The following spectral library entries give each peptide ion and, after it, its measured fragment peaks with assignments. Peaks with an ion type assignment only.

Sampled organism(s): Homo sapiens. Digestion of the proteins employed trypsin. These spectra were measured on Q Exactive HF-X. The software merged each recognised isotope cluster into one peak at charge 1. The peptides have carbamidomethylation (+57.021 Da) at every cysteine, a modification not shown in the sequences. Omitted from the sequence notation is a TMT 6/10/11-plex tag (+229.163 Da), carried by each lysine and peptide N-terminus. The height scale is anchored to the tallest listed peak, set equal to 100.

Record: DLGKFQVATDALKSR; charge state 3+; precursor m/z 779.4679
101.071 <2.7> (imm. Q)
112.087 <1.9> (imm. R-NH3)
120.081 <8.5> (imm. F)
158.093 <2.2> (y1-NH3)
175.119 <12.8> (y1)
230.171 <47.8> (tag ion)
262.152 <2.1> (y2)
345.198 <11.3> (b1)
430.286 <1.7> (a2)
458.282 <2.4> (b2)
515.304 <1.4> (b3)
786.506 <2.0> (y5-NH3)
803.533 <27.2> (y5)
844.567 <2.3> (a4)
872.563 <3.9> (b4)
918.554 <2.1> (y6)
1019.610 <3.7> (y7)
1019.633 <3.1> (b5)
1090.644 <36.7> (y8)
1119.696 <5.6> (a6)
1147.691 <17.6> (b6)
1189.714 <3.9> (y9)
1218.762 <4.7> (a7)
1246.760 <7.2> (b7)
1317.777 <2.2> (y10)
1317.794 <6.3> (b8)
1464.835 <3.4> (y11)
1533.875 <10.8> (b10)
1879.121 <2.9> (y13)
1992.204 <7.7> (y14)
2145.242 <1.9> (b14-NH3)
2336.400 <100.0> (parent)
Estimated confidence: secure, 99%

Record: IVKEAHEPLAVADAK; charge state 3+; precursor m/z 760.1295
110.072 <10.1> (imm. H)
183.150 <7.0> (int PL-CO)
211.145 <7.4> (int PL)
230.171 <88.6> (tag ion)
282.182 <12.4> (int PLA)
315.260 <7.3> (a1)
343.255 <10.6> (b1)
376.277 <28.4> (y1)
442.324 <4.9> (b2)
447.314 <53.9> (y2)
562.341 <17.0> (y3)
681.913 <8.8> (b8 2+)
732.450 <17.8> (y5)
799.583 <4.8> (b3)
803.485 <16.3> (y6)
900.630 <7.3> (a4)
928.626 <24.7> (b4)
971.669 <7.4> (a5)
999.663 <33.3> (b5)
1013.623 <35.0> (y8)
1108.727 <38.8> (a6)
1136.723 <61.2> (b6)
1237.771 <26.3> (a7)
1265.762 <100.0> (b7)
1447.909 <9.1> (a9)
1475.904 <18.9> (b9)
1546.939 <15.6> (b10)
Estimated confidence: secure, 99%

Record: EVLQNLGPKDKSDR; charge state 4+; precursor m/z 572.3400
101.071 <4.5> (imm. Q)
112.087 <1.9> (imm. R-NH3)
158.093 <1.5> (y1-NH3)
175.120 <23.4> (y1)
230.171 <16.0> (tag ion)
331.219 <2.7> (a1)
359.214 <10.2> (b1)
430.288 <2.9> (a2)
458.283 <18.1> (b2)
543.373 <1.4> (a3)
560.325 <1.4> (int DKS)
627.368 <1.8> (int GPKD)
699.428 <9.9> (b4)
734.438 <13.2> (y4)
785.468 <2.1> (y10-H2O 2+)
813.470 <8.6> (b5)
926.553 <1.7> (b6)
983.576 <1.5> (b7)
1129.666 <2.5> (int PKDKSD)
1286.752 <2.4> (y7-NH3)
1303.778 <5.7> (y7)
1343.771 <4.7> (y8-NH3)
1360.799 <13.1> (y8)
1473.884 <5.7> (y9)
1552.916 <4.2> (b10)
1587.929 <5.8> (y10)
1715.986 <1.7> (y11)
1829.073 <5.1> (y12)
1928.139 <3.8> (y13)
2286.346 <100.0> (parent)
Estimated confidence: secure, 99%